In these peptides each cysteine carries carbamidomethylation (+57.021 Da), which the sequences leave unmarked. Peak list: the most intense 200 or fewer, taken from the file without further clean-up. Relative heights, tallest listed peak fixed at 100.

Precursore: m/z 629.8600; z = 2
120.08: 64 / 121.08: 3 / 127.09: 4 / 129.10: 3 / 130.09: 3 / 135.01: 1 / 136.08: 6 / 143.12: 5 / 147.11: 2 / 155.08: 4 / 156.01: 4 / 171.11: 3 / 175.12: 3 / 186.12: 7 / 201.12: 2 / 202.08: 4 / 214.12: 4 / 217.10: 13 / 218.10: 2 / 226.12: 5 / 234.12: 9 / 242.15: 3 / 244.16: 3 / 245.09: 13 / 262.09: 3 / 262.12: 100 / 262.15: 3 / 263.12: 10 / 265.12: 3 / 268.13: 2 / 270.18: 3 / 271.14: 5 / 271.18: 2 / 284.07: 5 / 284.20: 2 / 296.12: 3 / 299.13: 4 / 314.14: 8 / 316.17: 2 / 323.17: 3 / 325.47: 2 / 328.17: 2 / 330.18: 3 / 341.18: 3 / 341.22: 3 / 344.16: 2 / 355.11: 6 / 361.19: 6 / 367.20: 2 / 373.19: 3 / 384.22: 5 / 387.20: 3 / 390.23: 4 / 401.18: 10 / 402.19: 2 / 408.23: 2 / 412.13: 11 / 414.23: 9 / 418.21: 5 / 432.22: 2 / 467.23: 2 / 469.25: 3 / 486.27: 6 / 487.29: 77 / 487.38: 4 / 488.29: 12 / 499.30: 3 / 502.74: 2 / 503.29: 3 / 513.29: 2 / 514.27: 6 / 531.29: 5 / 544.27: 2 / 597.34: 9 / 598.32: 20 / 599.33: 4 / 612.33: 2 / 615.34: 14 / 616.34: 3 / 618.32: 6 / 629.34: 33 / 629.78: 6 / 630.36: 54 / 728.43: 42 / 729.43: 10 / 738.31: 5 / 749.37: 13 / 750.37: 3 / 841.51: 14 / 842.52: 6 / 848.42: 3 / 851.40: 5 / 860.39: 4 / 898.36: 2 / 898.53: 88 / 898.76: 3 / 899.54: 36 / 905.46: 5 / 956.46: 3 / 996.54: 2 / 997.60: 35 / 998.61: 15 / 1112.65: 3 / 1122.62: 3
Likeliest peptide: FNVGLIQPGSVK
ID confidence: very high, 99%
Also possible: none
Modified residues: none
Formula: C58H95N15O16
Theoretical neutral mass: 1257.7081 Da
Precursor mass error: -2.1 ppm
Backbone bonds with an ion: 8 of 11
Protein match: Complement C3 (C3, P01026)
Location: 1467-1478
Protein's organism: Rattus norvegicus
Annotated peaks:
mz,ion
147.11,y_1
390.23,y_4
487.29,y_5
615.34,y_6
728.43,y_7
841.51,y_8
898.53,y_9
997.60,y_10
499.30,y_10^2+
262.12,b_2
361.19,b_3
418.21,b_4
531.29,b_5
129.10,y_1-H2O
130.09,y_1-NH3
597.34,y_6-H2O
598.32,y_6-NH3
245.09,b_2-NH3
344.16,b_3-NH3
401.18,b_4-NH3
513.29,b_5-H2O
514.27,b_5-NH3
234.12,a_2
503.29,a_5
127.09,int PG-CO
143.12,int GL-CO
155.08,int PG
171.11,int GL
186.12,int NV-CO
214.12,int NV
226.12,int QP
242.15,int IQ
270.18,int VGL
271.14,int NVG
284.20,int GLI
341.18,int PGSV
384.22,int NVGL
120.08,immonium F
121.08,immonium F iso1
263.12,b_2 iso1
488.29,y_5 iso1
616.34,y_6 iso1
729.43,y_7 iso1
899.54,y_9 iso1
998.61,y_10 iso1

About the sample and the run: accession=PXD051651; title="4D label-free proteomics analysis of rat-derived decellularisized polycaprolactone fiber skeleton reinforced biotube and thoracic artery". The sample analysed here came from Rattus norvegicus. Sample conditions: material: decellularized polycaprolactone fiber reinforced biotube. Digestion protease: trypsin. The peptide ions were fragmented by HCD; the mass spectrometer was Orbitrap Fusion.